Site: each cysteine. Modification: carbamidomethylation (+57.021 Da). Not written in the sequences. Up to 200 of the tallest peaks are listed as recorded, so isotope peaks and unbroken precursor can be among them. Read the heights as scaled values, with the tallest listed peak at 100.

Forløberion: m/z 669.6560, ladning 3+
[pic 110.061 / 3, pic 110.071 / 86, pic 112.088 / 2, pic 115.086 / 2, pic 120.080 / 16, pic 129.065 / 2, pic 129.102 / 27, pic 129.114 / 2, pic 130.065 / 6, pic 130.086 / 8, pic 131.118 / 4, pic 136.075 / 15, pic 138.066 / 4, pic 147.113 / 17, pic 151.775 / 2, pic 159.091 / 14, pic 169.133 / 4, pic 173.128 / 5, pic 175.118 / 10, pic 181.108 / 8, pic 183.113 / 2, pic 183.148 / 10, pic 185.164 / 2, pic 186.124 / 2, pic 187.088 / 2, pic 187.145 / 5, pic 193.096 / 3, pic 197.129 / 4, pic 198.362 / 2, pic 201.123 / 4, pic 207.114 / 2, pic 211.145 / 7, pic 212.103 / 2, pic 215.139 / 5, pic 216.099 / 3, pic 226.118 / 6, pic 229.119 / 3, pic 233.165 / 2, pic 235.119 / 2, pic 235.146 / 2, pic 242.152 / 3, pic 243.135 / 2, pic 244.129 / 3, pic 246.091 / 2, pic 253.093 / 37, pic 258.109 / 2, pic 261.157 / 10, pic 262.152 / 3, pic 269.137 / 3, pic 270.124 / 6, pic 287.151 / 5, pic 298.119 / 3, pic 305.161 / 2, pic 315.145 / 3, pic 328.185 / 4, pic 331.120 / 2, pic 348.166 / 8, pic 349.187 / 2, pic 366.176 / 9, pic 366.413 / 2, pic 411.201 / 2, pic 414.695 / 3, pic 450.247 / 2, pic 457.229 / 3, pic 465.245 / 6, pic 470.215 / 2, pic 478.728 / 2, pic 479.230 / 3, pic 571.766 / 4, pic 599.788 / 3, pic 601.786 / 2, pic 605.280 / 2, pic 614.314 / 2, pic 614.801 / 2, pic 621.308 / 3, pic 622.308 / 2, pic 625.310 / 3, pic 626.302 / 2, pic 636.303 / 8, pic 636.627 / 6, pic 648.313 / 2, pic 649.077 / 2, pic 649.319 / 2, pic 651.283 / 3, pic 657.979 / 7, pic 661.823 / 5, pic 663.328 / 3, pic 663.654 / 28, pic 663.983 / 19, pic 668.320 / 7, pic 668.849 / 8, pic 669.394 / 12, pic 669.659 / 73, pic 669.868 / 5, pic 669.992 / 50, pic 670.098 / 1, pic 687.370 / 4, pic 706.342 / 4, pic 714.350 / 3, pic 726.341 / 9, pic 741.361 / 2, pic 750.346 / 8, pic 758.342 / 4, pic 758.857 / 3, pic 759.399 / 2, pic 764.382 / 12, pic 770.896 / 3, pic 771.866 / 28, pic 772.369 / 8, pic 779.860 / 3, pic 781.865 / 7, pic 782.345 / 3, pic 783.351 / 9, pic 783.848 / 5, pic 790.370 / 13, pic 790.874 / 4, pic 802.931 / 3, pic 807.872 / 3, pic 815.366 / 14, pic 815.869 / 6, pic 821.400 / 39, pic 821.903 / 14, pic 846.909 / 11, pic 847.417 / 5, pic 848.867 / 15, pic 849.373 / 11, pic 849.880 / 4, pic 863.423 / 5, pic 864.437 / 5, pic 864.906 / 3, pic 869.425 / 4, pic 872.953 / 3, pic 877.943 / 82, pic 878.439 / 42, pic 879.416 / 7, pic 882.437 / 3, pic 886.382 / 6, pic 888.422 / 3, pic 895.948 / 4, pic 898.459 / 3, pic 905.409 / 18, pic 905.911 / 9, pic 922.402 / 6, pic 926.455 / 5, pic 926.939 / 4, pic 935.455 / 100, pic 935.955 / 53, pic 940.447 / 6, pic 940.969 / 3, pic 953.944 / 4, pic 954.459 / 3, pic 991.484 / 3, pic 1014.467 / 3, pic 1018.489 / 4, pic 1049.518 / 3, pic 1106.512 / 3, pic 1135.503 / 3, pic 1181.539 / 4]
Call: HDLVMNVYRDGAWGAFR
ID confidence: very high
Next best: none
Modifications: none
Calculated monoisotopic mass: 2005.9581 Da
Intensity explained: 60%
Source protein: Fatty acid synthase (Fasn, P19096)
Protein's organism: Mus musculus
Matched peaks:
110.071	immonium H
112.088	immonium R-NH3
120.080	immonium F
129.065	int. GA
129.114	immonium R
136.075	immonium Y
159.091	immonium W
175.118	y1
201.123	int. DL-CO
229.119	int. DL
246.091	int. MN
253.093	b2
305.161	y2-NH3
315.145	int. GAW
328.185	int. DLV
348.166	b3-H2O
366.176	b3
450.247	y4
465.245	b4
599.788	y10++
649.319	y11++
663.654	precursor-H2O+++
663.983	precursor-H2O+++ isotope
669.659	precursor+++
669.992	precursor+++ isotope
706.342	y12++
764.382	y7
771.866	y13++
772.369	y13++ isotope
807.872	b14++
821.400	y14++
821.903	y14++ isotope
869.425	y15-NH3++
877.943	y15++
878.439	y15++ isotope
879.416	y8
926.455	y16-H2O++
926.939	y16-NH3++
935.455	y16++
935.955	y16++ isotope
1018.489	y9-NH3
1181.539	y10-NH3

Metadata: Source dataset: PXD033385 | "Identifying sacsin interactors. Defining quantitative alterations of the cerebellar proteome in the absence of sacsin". Species in the dataset: Homo sapiens and Mus musculus. Proteolysis: trypsin. The experiment used HCD for fragmentation.